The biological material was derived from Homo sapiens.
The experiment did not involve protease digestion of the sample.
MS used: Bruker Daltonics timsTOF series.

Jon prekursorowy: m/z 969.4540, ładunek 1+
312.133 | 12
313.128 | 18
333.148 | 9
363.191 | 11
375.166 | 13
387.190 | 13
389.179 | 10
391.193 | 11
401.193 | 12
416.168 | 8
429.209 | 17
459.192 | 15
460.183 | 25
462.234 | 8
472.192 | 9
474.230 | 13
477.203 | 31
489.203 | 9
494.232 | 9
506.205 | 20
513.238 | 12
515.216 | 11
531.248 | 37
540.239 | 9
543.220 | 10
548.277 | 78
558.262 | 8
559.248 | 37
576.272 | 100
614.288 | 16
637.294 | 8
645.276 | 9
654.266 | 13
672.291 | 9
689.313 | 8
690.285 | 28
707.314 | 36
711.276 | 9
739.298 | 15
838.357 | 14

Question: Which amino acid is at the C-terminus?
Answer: Leucine or isoleucine [L/I].

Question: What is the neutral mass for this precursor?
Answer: 968.447 Da, found by subtracting 1.00728 from the m/z and multiplying the difference by 1.

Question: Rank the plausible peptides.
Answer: {"NAFSGVMML": 0.99}

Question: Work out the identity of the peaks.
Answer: y6 at 637.294; b3 at 333.148; b5 at 477.203; b6 at 576.272; b7 at 707.314; b8 at 838.357; b5-H2O at 459.192; b5-NH3 at 460.183; b6-H2O at 558.262; b6-NH3 at 559.248; b7-H2O at 689.313; b7-NH3 at 690.285; a6 at 548.277; internal SGVM at 375.166; internal FSGV at 391.193

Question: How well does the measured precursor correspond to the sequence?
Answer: A theoretical m/z of 969.4532 puts the error at +0.8 ppm.

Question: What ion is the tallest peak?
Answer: The signal at m/z 576.272 is annotated b6: the first 6 residues (NAFSGV), charge 1+.

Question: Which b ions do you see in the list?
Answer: b3, b5, b6, b7 and b8.